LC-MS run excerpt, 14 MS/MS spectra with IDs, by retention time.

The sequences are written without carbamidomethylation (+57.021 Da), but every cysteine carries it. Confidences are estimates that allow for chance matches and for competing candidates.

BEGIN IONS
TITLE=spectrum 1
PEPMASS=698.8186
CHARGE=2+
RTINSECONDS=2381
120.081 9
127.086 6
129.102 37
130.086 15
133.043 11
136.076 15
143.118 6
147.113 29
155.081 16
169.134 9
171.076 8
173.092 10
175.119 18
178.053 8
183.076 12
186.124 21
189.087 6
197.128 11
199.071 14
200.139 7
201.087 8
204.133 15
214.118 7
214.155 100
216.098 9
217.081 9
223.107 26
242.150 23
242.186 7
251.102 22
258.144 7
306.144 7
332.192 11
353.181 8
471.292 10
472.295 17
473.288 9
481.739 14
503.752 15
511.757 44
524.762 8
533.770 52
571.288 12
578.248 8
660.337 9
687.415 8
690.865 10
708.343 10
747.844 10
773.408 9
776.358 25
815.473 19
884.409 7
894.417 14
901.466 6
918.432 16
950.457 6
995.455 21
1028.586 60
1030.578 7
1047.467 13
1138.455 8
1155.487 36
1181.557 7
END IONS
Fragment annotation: 175.119 is y1 +R | 918.432 is y8 | 1047.467 is y9 +E | 251.102 is b2 +SY | 223.107 is a2 | 136.076 is immonium Y
Best hit: SYVESADNNEIR
Probability: 90%
Modifications: none; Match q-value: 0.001

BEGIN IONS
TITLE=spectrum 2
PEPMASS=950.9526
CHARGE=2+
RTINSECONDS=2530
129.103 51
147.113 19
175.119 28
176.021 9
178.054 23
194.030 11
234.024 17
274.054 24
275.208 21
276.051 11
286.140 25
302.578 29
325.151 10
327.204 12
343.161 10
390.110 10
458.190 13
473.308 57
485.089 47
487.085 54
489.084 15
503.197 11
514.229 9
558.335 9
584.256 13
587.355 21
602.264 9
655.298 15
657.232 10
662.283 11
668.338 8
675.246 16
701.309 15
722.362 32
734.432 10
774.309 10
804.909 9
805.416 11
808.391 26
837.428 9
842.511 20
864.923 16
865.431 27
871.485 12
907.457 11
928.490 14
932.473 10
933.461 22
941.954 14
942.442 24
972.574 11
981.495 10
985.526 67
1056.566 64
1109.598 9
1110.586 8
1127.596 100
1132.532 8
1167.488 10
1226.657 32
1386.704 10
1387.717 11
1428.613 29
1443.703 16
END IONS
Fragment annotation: 147.113 is y1 +K | 275.208 is y2 +K | 473.308 is y4 +PT | 587.355 is y5 +N | 734.432 is y6 +F | 871.485 is y7 +H | 928.490 is y8 +G | 985.526 is y9 +G | 1056.566 is y10 +A | 1127.596 is y11 +A | 1226.657 is y12 +V | 1386.704 is y13 +C | 1443.703 is y14 +G | 722.362 is y14^2 | 808.391 is y16^2 +GD | 864.923 is y17^2 +L | 286.140 is b3 +GDL | 343.161 is b4 +G | 458.190 is b5 +D | 675.246 is b7 +GC | 774.309 is b8 +V | 1167.488 is b13 | 584.256 is b13^2 | 1428.613 is b15 +FN | 129.103 is y1-H2O | 1109.598 is y11-H2O | 1110.586 is y11-NH3 | 325.151 is b4-H2O | 657.232 is b7-H2O | 941.954 is precursor-H2O^2 | 942.442 is precursor-NH3^2 | 327.204 is internal PTK | 390.110 is internal GDGC | 865.431 is y17^2 iso1 | 1387.717 is y13 iso1
Best hit: GDLGDGCVAAGGHFNPTKK
Probability: 99%
Modifications: only the fixed ones; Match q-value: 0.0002

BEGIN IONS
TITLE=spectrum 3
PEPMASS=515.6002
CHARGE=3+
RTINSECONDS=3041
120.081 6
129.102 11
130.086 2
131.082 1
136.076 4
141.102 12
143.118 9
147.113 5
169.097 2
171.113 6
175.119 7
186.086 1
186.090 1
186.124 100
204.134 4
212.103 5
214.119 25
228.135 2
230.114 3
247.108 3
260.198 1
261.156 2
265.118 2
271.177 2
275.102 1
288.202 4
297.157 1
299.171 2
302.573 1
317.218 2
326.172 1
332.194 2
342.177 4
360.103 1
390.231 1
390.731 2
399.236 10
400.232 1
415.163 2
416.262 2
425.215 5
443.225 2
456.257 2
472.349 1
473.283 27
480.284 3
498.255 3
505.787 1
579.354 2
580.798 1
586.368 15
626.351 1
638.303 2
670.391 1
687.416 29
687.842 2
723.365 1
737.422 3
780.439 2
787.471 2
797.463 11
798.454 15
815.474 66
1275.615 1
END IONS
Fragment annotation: 147.113 is y1 +K | 261.156 is y2 +N | 131.082 is y2^2 | 332.194 is y3 +A | 787.471 is y7 | 580.798 is y10^2 +DEE | 1275.615 is y11 +D | 638.303 is y11^2 | 687.842 is y12^2 +V | 723.365 is y13^2 +A | 171.113 is b2 +VA | 129.102 is y1-H2O | 130.086 is y1-NH3 | 670.391 is y6-H2O | 143.118 is a2
Best hit: VAVDDEEVDKIANK
Probability: 90%
Modifications: none; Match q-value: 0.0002

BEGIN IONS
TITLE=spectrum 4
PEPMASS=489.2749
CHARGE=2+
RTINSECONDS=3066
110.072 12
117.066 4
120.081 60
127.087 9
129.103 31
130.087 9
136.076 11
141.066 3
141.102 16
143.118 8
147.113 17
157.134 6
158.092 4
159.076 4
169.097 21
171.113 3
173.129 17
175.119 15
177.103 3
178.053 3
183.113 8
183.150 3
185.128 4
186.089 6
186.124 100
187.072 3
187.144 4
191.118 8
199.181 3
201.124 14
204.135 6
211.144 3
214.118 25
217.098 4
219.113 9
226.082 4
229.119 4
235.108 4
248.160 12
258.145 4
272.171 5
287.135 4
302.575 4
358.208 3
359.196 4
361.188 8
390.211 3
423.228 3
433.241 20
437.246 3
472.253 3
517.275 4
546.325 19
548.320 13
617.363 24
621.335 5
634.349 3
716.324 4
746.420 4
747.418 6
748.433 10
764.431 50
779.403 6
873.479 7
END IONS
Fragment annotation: 147.113 is y1 +K | 248.160 is y2 +T | 433.241 is y4 +GQ | 546.325 is y5 +L | 617.363 is y6 +A | 764.431 is y7 +F | 214.118 is b2 +NV | 361.188 is b3 +F | 129.103 is y1-H2O | 130.087 is y1-NH3 | 358.208 is y3-H2O | 359.196 is y3-NH3 | 746.420 is y7-H2O | 186.124 is a2 | 143.118 is internal LG-CO | 157.134 is internal AL-CO | 158.092 is internal GQ-CO | 171.113 is internal LG | 185.128 is internal AL | 186.089 is internal GQ | 191.118 is internal FA-CO | 219.113 is internal FA | 287.135 is internal GQT | 120.081 is immonium F
Best hit: NVFALGQTK
Probability: 99%
Modifications: none; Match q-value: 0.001

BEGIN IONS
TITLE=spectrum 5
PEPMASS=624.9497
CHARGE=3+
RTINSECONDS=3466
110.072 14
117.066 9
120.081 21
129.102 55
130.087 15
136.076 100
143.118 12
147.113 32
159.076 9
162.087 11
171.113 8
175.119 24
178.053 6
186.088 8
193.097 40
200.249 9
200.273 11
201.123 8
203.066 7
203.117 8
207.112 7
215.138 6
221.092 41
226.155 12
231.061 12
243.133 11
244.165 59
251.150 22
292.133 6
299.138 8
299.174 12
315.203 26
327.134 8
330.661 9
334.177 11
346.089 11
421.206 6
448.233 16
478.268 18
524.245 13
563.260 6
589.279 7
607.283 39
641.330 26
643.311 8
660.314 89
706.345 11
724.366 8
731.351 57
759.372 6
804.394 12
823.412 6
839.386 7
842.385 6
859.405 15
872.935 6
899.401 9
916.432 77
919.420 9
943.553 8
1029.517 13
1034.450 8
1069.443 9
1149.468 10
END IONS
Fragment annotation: 147.113 is y1 +K | 244.165 is y2 +P | 315.203 is y3 +A | 478.268 is y4 +Y | 641.330 is y5 +Y | 804.394 is y6 +Y | 919.420 is y7 +D | 1034.450 is y8 +D | 1149.468 is y9 +D | 251.150 is b2 +LH | 524.245 is b5 +SDA | 724.366 is b7 +TV | 839.386 is b8 +D | 1069.443 is b10 +DD | 129.102 is y1-H2O | 130.087 is y1-NH3 | 226.155 is y2-H2O | 607.283 is b6-H2O | 706.345 is b7-H2O | 346.089 is internal DDD | 110.072 is immonium H | 136.076 is immonium Y
Best hit: LHSDATVDDDYYYAPK
Probability: 99%
Modifications: none; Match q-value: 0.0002
Likely also present: GYLGQAPDCIR, charge 2, m/z 625.30; its peaks: 175.119 is y1 | 221.092 is b2 | 334.177 is b3 | 448.233 is y3 | 563.260 is y4 | 660.314 is y5 | 731.351 is y6 | 859.405 is y7 | 916.432 is y8 | 1029.517 is y9

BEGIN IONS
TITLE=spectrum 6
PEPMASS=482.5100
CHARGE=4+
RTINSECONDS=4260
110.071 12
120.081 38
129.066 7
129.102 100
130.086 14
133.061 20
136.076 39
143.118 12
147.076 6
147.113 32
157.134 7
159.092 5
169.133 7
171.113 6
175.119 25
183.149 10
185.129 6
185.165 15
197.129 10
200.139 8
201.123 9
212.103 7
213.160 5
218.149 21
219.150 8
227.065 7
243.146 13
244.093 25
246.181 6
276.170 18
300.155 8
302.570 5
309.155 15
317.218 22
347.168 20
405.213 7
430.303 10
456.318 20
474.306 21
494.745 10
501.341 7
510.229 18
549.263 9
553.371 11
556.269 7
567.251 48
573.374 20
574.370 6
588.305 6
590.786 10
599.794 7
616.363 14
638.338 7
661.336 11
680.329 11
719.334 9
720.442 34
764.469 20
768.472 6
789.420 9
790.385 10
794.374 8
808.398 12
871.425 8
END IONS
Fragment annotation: 147.113 is y1 +K | 218.149 is y2 +A | 317.218 is y3 +V | 430.303 is y4 +L | 501.341 is y5 +A | 616.363 is y6 +D | 276.170 is b2 +FK | 405.213 is b3 +E | 871.425 is b7 | 549.263 is b9^2 +PE | 599.794 is b10^2 +T | 129.102 is y1-H2O | 130.086 is y1-NH3 | 200.139 is y2-H2O | 201.123 is y2-NH3 | 588.305 is b5-NH3 | 590.786 is b10-H2O^2 | 300.155 is internal IDA | 110.071 is immonium H | 120.081 is immonium F
Best hit: FKEISEHPETIDALVAK
Probability: 99%
Modifications: none; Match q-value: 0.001
Likely also present: KLTIPPNLGYGDR, charge 3, m/z 481.94; its peaks: 175.119 is y1 | 347.168 is y3 | 456.318 is b4 | 510.229 is y4 | 553.371 is b5 | 567.251 is y5 | 764.469 is b7 | 794.374 is y7

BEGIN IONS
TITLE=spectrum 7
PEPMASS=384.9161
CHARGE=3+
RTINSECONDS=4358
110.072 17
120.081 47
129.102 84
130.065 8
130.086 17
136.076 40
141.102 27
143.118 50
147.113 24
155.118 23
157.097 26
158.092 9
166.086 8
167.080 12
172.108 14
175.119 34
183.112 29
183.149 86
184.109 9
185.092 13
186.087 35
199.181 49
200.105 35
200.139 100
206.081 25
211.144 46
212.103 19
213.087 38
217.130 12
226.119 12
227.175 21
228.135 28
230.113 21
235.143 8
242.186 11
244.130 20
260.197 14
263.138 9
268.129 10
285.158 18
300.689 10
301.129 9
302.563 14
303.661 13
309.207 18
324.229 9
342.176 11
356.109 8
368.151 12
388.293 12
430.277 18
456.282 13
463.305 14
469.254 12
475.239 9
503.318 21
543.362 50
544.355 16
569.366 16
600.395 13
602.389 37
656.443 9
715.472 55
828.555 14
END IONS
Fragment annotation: 147.113 is y1 +K | 260.197 is y2 +L | 388.293 is y3 +K | 503.318 is y4 +D | 602.389 is y5 +V | 715.472 is y6 +I | 828.555 is y7 +I | 463.305 is y8^2 +P | 309.207 is y8^3 | 228.135 is b2 +NL | 129.102 is y1-H2O | 130.086 is y1-NH3 | 242.186 is y2-H2O | 200.139 is a2 | 324.229 is internal LPI | 456.282 is internal IVDK
Best hit: NLPIIVDKLK
Probability: 99%
Modifications: none; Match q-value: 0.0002

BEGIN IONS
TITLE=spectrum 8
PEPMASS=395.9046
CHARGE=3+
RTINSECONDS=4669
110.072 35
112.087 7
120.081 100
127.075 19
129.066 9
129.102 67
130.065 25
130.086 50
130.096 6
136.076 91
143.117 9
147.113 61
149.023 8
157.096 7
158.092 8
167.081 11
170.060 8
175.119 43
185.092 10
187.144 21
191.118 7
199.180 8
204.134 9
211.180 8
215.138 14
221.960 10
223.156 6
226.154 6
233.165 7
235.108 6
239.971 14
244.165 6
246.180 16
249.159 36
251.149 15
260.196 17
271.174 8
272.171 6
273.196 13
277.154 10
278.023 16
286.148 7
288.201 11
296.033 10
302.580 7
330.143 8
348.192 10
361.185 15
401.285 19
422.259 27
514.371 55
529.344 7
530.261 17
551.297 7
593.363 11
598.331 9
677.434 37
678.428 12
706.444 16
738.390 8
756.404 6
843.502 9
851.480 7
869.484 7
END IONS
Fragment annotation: 147.113 is y1 +K | 246.180 is y2 +V | 593.363 is y5 +SFL | 706.444 is y6 +L | 843.502 is y7 +H | 422.259 is y7^2 | 129.066 is b2 +AG | 129.102 is y1-H2O | 130.086 is y1-NH3 | 348.192 is internal LSF | 110.072 is immonium H | 120.081 is immonium F
Best hit: AGTIHLSFLVK
Probability: 99%
Modifications: none; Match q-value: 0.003

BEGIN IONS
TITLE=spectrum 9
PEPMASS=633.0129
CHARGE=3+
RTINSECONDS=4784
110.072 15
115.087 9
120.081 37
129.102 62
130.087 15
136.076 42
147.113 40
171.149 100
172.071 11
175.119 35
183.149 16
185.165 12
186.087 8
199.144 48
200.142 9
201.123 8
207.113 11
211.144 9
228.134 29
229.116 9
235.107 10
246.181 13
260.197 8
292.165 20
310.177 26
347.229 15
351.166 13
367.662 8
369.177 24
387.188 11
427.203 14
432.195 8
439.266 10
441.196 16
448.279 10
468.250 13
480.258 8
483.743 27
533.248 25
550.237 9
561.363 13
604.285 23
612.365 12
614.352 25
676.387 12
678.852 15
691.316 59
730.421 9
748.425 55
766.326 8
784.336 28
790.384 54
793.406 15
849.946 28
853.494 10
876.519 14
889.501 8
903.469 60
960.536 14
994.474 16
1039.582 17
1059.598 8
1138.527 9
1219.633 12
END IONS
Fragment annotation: 147.113 is y1 +K | 260.197 is y2 +I | 448.279 is y4 +ST | 561.363 is y5 +I | 676.387 is y6 +D | 889.501 is y8 +NV | 960.536 is y9 +A | 1059.598 is y10 +V | 1219.633 is y11 +C | 678.852 is y12^2 +H | 793.406 is y15^2 +TGA | 849.946 is y16^2 +L | 199.144 is b2 +VV | 129.102 is y1-H2O | 130.087 is y1-NH3 | 171.149 is a2 | 110.072 is immonium H
Best hit: VVLTGAHCVANVDISTIK
Probability: 99%
Modifications: only the fixed ones; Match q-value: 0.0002

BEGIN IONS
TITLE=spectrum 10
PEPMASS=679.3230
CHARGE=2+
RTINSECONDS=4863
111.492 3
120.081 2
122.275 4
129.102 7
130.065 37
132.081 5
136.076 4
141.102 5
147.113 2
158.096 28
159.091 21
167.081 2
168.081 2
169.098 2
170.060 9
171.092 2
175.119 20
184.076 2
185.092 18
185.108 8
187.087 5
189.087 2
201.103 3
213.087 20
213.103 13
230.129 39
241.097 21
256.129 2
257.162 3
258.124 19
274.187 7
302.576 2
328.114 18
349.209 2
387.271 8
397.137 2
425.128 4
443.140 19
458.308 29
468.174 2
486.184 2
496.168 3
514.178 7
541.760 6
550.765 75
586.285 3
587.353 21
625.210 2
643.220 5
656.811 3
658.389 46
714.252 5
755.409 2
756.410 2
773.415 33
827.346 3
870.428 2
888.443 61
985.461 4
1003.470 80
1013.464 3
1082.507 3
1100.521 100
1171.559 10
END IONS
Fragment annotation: 175.119 is y1 +R | 274.187 is y2 +V | 387.271 is y3 +L | 458.308 is y4 +A | 587.353 is y5 +E | 658.389 is y6 +A | 773.415 is y7 +D | 888.443 is y8 +D | 1003.470 is y9 +D | 1100.521 is y10 +P | 550.765 is y10^2 | 1171.559 is y11 +A | 586.285 is y11^2 | 258.124 is b2 +WA | 257.162 is y2-NH3 | 755.409 is y7-H2O | 870.428 is y8-H2O | 985.461 is y9-H2O | 1082.507 is y10-H2O | 541.760 is y10-H2O^2 | 230.129 is a2 | 141.102 is internal AP-CO | 169.098 is internal AP | 185.092 is internal PD-CO | 213.087 is internal PD | 328.114 is internal PDD | 443.140 is internal PDDD | 514.178 is internal PDDDA | 643.220 is internal PDDDAE | 159.091 is immonium W
Best hit: WAPDDDAEALVR
Probability: 99%
Modifications: none; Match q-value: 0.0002

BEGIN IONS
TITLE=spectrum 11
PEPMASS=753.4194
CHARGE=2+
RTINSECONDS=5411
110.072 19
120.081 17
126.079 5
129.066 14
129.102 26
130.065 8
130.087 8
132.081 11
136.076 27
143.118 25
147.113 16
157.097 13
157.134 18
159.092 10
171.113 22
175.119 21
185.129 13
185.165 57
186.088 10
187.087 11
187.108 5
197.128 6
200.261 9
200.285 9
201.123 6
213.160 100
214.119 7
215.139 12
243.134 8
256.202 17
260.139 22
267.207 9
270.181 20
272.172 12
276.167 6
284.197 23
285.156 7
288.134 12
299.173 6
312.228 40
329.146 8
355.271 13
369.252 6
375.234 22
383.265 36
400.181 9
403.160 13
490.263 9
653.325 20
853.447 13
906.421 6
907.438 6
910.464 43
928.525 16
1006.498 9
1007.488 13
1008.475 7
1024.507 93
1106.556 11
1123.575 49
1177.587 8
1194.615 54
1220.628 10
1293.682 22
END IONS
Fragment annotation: 175.119 is y1 +R | 276.167 is y2 +T | 375.234 is y3 +V | 490.263 is y4 +D | 653.325 is y5 +Y | 853.447 is y7 +TV | 910.464 is y8 +G | 1024.507 is y9 +N | 1123.575 is y10 +V | 1194.615 is y11 +A | 1293.682 is y12 +V | 213.160 is b2 +VL | 312.228 is b3 +V | 383.265 is b4 +A | 1006.498 is y9-H2O | 1007.488 is y9-NH3 | 1106.556 is y10-NH3 | 1177.587 is y11-NH3 | 185.165 is a2 | 355.271 is a4 | 143.118 is internal VA-CO | 171.113 is internal VA | 201.123 is internal TV | 214.119 is internal VN | 270.181 is internal VAV | 284.197 is internal LVA | 285.156 is internal AVN | 136.076 is immonium Y
Best hit: VLVAVNGTVYDVTR
Probability: 99%
Modifications: none; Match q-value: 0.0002

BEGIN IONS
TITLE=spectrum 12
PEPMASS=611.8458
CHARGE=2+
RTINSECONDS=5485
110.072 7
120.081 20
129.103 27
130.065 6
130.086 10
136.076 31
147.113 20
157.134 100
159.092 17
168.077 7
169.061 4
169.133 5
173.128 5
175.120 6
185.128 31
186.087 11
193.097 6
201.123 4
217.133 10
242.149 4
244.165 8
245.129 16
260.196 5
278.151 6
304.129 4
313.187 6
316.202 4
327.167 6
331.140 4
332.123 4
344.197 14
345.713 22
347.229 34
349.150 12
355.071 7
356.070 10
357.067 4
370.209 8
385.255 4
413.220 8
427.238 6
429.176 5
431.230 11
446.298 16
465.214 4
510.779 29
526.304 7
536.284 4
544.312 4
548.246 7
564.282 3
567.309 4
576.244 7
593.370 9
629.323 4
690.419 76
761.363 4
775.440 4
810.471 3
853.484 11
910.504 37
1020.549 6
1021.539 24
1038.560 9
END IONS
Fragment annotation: 147.113 is y1 +K | 260.196 is y2 +L | 347.229 is y3 +S | 446.298 is y4 +V | 593.370 is y5 +F | 690.419 is y6 +P | 345.713 is y6^2 | 853.484 is y7 +Y | 910.504 is y8 +G | 1038.560 is y9 +Q | 185.128 is b2 +AI | 313.187 is b3 +Q | 370.209 is b4 +G | 129.103 is y1-H2O | 130.086 is y1-NH3 | 1020.549 is y9-H2O | 1021.539 is y9-NH3 | 510.779 is y9-H2O^2 | 157.134 is a2 | 173.128 is internal SL-CO | 186.087 is internal QG | 201.123 is internal SL | 217.133 is internal PF-CO | 242.149 is internal IQ | 245.129 is internal PF | 344.197 is internal PFV | 349.150 is internal QGY | 431.230 is internal PFVS | 465.214 is internal GYPF | 544.312 is internal PFVSL | 120.081 is immonium F | 136.076 is immonium Y
Best hit: AIQGYPFVSLK
Probability: 99%
Modifications: none; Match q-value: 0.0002

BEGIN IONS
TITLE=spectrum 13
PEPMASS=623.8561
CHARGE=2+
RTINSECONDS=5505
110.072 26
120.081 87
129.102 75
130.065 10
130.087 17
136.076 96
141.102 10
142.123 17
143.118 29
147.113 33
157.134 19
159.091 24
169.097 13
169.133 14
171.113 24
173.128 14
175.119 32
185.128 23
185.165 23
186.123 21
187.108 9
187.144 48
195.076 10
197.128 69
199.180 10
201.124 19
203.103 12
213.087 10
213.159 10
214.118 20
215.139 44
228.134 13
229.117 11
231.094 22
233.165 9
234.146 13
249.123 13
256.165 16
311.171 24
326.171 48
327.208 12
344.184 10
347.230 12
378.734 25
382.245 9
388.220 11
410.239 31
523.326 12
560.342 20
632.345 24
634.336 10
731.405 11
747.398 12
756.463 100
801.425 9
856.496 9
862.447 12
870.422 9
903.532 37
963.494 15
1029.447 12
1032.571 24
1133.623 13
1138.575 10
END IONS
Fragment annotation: 147.113 is y1 +K | 234.146 is y2 +S | 347.230 is y3 +L | 560.342 is y5 +NV | 756.463 is y7 +PV | 378.734 is y7^2 | 903.532 is y8 +F | 1032.571 is y9 +E | 1133.623 is y10 +T | 215.139 is b2 +IT | 344.184 is b3 +E | 801.425 is b7 | 129.102 is y1-H2O | 130.087 is y1-NH3 | 197.128 is b2-H2O | 326.171 is b3-H2O | 187.144 is a2 | 173.128 is internal LS-CO | 185.165 is internal VL-CO | 186.123 is internal VN-CO | 201.124 is internal LS | 213.159 is internal VL | 214.118 is internal VN | 311.171 is internal PVN | 410.239 is internal PVNV | 523.326 is internal PVNVL | 120.081 is immonium F
Best hit: ITEFPVNVLSK
Probability: 99%
Modifications: none; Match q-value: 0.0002

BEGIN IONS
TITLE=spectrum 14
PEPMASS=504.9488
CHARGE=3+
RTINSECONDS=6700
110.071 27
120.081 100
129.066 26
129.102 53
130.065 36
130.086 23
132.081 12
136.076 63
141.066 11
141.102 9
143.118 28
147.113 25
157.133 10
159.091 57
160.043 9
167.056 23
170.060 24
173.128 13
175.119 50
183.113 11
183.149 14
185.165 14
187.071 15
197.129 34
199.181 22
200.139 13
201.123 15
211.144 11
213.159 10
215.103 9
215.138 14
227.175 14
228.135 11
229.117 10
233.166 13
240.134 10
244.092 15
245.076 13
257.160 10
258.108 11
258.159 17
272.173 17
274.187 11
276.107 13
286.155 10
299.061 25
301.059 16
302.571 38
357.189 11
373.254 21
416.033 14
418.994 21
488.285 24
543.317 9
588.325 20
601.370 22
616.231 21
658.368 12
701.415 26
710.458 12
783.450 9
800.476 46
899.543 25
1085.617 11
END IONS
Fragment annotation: 175.119 is y1 +R | 588.325 is y4 +HLY | 701.415 is y5 +L | 800.476 is y6 +V | 899.543 is y7 +V | 1085.617 is y8 +W | 543.317 is y8^2 | 129.066 is b2 +AG | 258.108 is b3 +E | 286.155 is y4-NH3^2 | 783.450 is y6-NH3 | 244.092 is internal GEG | 357.189 is internal GIW | 110.071 is immonium H | 136.076 is immonium Y | 159.091 is immonium W
Best hit: AGEGIWVVLHLYR
Probability: 99%
Modifications: none; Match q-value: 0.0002

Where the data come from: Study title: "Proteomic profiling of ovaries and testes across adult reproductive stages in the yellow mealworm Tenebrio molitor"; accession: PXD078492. The biological material was derived from Tenebrio molitor. Sample conditions: material: ovary; time: 1 days post-eclosion. Protease for the digest: trypsin. The instrument was Q Exactive HF, and the fragmentation method was HCD.